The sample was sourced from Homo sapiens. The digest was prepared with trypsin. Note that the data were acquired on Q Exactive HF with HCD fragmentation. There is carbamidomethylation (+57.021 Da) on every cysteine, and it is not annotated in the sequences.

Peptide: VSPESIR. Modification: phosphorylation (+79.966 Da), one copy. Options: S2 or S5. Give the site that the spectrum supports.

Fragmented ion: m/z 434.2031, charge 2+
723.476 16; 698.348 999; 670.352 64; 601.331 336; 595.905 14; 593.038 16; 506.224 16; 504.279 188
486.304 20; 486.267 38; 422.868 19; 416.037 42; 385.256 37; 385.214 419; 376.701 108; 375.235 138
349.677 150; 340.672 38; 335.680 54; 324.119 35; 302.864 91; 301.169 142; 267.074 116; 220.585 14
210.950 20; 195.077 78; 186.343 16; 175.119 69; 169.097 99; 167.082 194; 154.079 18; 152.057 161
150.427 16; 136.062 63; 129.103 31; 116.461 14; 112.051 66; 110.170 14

Modification site S2, peptide VS[Phospho]PESIR. S2 accounts for y5++ at 301.169, y4 at 504.279 and y5 at 601.331, which S5 cannot do.

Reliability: 0.99
Explained peaks: b2-H3PO4 (169.097), y1 (175.119), b2 (267.074), y5++ (301.169), y6-H3PO4++ (335.680), y3 (375.235), precursor-H3PO4++ (385.214), y4-H2O (486.267), y4 (504.279), y5 (601.331), y6-H3PO4 (670.352)